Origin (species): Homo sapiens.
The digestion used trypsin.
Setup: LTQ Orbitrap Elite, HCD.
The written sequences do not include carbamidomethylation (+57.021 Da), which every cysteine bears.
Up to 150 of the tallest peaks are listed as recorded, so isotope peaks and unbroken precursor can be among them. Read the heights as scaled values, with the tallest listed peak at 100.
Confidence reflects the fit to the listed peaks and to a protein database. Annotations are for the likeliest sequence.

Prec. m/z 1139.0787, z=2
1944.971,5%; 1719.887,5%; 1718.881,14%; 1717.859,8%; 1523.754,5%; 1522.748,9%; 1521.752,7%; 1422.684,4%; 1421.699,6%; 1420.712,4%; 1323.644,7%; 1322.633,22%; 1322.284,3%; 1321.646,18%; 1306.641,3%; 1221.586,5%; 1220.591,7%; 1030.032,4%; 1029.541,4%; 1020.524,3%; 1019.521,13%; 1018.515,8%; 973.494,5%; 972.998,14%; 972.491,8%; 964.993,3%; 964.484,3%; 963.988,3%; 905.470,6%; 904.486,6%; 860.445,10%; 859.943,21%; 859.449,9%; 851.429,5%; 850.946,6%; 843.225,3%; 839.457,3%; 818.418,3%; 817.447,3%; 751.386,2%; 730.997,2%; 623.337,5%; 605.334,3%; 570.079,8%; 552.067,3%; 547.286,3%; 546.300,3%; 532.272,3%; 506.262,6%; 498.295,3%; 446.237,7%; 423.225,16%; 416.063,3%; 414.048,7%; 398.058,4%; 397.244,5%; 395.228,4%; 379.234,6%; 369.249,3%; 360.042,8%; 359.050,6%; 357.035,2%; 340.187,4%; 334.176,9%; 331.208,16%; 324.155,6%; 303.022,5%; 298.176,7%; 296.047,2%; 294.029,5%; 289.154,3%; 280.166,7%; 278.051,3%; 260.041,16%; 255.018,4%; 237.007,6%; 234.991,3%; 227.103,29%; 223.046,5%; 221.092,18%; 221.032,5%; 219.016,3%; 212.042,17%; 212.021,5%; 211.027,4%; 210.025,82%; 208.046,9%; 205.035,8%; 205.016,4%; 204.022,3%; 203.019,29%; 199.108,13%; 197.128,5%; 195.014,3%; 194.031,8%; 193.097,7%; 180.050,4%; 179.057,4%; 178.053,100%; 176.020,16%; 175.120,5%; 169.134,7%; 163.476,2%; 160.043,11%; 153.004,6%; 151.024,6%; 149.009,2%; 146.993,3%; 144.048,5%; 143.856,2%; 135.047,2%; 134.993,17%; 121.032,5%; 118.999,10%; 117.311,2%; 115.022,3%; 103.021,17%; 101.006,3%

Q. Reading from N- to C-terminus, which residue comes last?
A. R, that is, arginine.

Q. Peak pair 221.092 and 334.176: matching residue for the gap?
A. Difference 113.084, in line with leucine or isoleucine (L/I) (residue mass 113.084).

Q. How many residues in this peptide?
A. Residue count: 21.

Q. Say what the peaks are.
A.
175.120	y1
331.208	y3
546.300	y5
817.447	y8
904.486	y9
1018.515	y10
1220.591	y11
1321.646	y12
1420.712	y13
1521.752	y14
1717.859	y16
859.449	y16 2+
972.491	y18 2+
221.092	b2
334.176	b3
850.946	y16-NH3 2+
963.988	y18-NH3 2+
193.097	a2
964.484	y18-NH3 2+ isotope
964.993	y18-NH3 2+ 2nd isotope
972.998	y18 2+ isotope
973.494	y18 2+ 2nd isotope
1221.586	y11 isotope
1522.748	y14 isotope
1523.754	y14 2nd isotope

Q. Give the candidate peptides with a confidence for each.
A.
  GYLPEPVTVTW(ox)NSGTLTNGVR [90%]

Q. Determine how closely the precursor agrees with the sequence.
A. theoretical_mz=1139.0791; error=-0.4 ppm.

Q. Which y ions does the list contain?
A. y1, y3, y5, y8, y9, y10, y11, y12, y13, y14, y16 and y18.

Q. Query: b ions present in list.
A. b2 and b3.

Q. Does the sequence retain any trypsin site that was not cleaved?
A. No missed sites.